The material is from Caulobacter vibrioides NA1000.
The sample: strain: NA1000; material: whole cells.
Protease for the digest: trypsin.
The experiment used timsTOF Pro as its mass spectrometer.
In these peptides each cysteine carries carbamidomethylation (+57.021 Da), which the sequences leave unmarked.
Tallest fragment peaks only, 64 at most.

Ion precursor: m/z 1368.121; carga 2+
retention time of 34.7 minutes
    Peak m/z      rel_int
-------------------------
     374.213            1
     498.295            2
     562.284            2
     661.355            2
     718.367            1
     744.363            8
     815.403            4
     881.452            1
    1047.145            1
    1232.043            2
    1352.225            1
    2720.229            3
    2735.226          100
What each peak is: y4 374.213; y8 744.363; y9 +A 815.403; b5 562.284; b6 +V 661.355; b7 +G 718.367; b8 +Y 881.452; precursor 2735.226
Ranking: {"IYGEVVGYAANSDGYDM(+15.99)VAPSGEGAAR": "90%"}
PTMs: oxidation on M17
Chemical formula: C117H175N31O43S
Calculated monoisotopic mass: 2734.2181 Da
Intensity explained: 94%
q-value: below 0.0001
Source protein: 3-oxoacyl-[acyl-carrier-protein] synthase 1 (CCNA_03835, A0A0H3CCM3)
Residues: 251-277
Organism: Caulobacter vibrioides
Observed mass: 2734.227 Da